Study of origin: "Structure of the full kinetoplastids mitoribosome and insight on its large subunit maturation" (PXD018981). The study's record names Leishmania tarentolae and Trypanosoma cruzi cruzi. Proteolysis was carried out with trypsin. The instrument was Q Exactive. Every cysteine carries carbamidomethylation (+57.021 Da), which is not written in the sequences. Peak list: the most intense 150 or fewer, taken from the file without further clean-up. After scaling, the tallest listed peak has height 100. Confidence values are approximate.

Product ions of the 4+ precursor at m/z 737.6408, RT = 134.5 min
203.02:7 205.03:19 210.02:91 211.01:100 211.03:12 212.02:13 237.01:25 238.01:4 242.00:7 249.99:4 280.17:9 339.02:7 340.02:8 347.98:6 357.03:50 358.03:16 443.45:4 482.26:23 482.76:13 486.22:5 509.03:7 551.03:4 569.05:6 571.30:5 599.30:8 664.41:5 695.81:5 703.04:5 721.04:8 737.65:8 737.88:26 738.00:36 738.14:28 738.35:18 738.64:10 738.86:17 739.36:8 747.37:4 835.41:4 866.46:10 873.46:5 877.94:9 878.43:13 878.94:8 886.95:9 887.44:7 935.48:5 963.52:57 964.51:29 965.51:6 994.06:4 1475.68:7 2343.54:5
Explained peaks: 664.41 [y6], 866.46 [y8 +SD], 963.52 [y9 +P], 482.26 [y9++], 886.95 [b15++], 877.94 [b15-H2O++], 878.43 [b15-NH3++], 486.22 [PSDSV internal], 482.76 [y9++ iso1], 878.94 [b15-NH3++ iso1]
Likeliest peptide: KLYTSDFDKTEFPLSIVPSDSVLFAK 0.60
Precursor neutral mass: 2946.534 Da